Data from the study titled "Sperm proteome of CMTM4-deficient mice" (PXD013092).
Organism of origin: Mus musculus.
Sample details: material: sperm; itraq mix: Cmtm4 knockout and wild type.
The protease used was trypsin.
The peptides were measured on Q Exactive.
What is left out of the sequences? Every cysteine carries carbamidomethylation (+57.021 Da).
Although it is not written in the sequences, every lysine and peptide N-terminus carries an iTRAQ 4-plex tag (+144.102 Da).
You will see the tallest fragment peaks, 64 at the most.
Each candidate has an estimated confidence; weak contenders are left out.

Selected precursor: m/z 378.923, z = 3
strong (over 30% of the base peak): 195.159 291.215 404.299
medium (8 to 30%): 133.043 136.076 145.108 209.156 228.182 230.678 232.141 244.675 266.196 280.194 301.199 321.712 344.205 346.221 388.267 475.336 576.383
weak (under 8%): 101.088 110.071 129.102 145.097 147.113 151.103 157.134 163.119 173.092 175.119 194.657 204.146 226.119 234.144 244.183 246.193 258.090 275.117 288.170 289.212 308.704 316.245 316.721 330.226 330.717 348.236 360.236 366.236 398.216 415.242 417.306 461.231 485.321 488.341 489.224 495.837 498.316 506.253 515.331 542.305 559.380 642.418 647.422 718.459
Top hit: KAATALK 0.99
Mods: only the fixed ones; Elemental formula: C43[13C]9H95N12[15N]3O12; Bonds covered: 6 of 6; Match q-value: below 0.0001; Order not fixed by the main ion series: none
Annotated peaks:
- 145.097: internal AT-28
- 145.108: tag ion
- 173.092: internal AT
- 209.156: b(1)^2+
- 244.675: b(2)^2+
- 280.194: b(3)^2+
- 291.215: y(1)
- 321.712: b(4)-18^2+
- 330.717: b(4)^2+
- 366.236: b(5)^2+
- 404.299: y(2)
- 417.306: b(1)
- 475.336: y(3)
- 488.341: b(2)
- 559.380: b(3)
- 576.383: y(4)
- 642.418: b(4)-18
- 647.422: y(5)
- 718.459: y(6)